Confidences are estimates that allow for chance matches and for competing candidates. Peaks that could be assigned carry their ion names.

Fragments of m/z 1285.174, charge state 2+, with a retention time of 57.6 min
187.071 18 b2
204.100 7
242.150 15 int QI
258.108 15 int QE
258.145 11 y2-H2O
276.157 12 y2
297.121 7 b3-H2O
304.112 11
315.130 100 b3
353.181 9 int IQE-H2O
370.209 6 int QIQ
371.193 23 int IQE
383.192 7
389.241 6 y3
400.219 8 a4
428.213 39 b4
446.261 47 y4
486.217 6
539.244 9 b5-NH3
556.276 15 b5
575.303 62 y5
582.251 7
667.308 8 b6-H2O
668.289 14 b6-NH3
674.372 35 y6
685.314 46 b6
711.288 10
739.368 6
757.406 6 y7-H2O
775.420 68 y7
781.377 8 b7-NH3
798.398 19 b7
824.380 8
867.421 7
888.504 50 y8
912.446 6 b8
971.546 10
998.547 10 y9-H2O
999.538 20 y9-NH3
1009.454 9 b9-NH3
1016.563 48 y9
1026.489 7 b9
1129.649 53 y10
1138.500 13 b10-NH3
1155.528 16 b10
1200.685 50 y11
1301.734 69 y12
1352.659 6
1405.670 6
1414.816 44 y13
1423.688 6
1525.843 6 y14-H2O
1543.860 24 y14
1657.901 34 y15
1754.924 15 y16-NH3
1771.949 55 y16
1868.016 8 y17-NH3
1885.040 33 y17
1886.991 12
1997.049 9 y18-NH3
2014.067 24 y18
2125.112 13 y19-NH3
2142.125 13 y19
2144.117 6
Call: DAQIQELNNELTALQLTVEGLEK
Confidence in the match: confident
Monoisotopic mass: 2568.3283 Da
Intensity explained: 92%
Precursor neutral mass: 2568.333 Da
Stretches of unproven order: D1-A2, E22-K23

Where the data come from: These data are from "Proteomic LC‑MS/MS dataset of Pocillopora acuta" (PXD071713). Sample from Pocillopora acuta. Conditions of this sample: material: whole larvae (pool of 10); time: stage 4 settler. The proteins were cleaved with trypsin. Instrument: Q Exactive HF, HCD.